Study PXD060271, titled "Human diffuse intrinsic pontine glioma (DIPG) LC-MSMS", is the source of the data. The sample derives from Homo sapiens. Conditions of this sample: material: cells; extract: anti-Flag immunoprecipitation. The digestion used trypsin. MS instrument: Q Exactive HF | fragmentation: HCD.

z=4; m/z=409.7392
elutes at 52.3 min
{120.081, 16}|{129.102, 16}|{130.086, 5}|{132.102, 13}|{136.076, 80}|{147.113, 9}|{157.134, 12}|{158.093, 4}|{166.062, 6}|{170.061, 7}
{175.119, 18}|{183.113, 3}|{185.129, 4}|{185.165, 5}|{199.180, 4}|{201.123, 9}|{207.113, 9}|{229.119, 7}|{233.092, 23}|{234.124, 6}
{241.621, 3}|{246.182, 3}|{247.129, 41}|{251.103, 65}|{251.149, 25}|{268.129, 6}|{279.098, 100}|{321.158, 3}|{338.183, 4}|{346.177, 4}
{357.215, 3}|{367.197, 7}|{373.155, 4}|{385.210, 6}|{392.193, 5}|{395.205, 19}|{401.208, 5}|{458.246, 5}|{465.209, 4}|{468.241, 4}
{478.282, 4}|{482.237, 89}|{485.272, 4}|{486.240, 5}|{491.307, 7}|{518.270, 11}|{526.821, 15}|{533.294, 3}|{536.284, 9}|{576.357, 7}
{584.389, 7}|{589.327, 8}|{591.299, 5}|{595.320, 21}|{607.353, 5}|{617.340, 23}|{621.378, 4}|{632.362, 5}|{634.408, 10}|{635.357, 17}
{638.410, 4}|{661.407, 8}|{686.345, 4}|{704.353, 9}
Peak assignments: 175.12: y1, 518.27: b9-NH3(2+), 584.39: y5, 485.27: b4, 158.09: y1-NH3, 468.24: b4-NH3, 478.28: y8(2+), 357.22: b3
Best match: KVEQPVIEEPALKR (90%)
Precursor error: -4.8 ppm; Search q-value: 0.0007; Organism: Homo sapiens; Precursor neutral mass: 1634.928 Da